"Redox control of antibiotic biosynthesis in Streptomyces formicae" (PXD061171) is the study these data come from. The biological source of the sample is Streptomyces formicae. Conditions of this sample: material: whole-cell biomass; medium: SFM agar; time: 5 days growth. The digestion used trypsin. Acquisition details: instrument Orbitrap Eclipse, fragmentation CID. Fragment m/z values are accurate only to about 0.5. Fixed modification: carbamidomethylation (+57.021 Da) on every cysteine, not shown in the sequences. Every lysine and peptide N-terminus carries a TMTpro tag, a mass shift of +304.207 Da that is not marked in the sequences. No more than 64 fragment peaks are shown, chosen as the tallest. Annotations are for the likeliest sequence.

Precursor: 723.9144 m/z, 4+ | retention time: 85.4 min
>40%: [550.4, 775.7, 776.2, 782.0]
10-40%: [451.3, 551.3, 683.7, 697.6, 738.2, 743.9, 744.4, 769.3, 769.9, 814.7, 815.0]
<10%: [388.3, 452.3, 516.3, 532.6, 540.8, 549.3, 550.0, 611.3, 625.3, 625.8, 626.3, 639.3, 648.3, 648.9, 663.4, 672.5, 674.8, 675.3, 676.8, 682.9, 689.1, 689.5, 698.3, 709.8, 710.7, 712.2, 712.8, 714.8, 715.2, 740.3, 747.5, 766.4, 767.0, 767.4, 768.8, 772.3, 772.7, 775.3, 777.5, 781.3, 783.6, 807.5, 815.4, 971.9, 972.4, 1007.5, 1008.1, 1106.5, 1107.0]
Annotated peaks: {"y1": 451.3, "y1+i": 452.3, "y2": 550.4, "y2+i": 551.3, "y3": 663.4, "b4": 767.4, "b9^2": 807.5, "b13^2": 1007.5}
Candidate: LYDAEAITKDDVADTIVK (fairly confident, 90%)
Modified residues: only the fixed ones | Molecular formula: C111[13C]21H217N23[15N]6O41 | Error: -1.0 ppm | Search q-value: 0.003 | Protein match: L-arabinose-binding periplasmic protein AraF (KY5_6183, A0A291QHL6) | Organism: Streptomyces formicae | Neutral mass: 2891.628 Da | Order taken from the database: L1-A4, E5-K9, D10-A13, D14-T15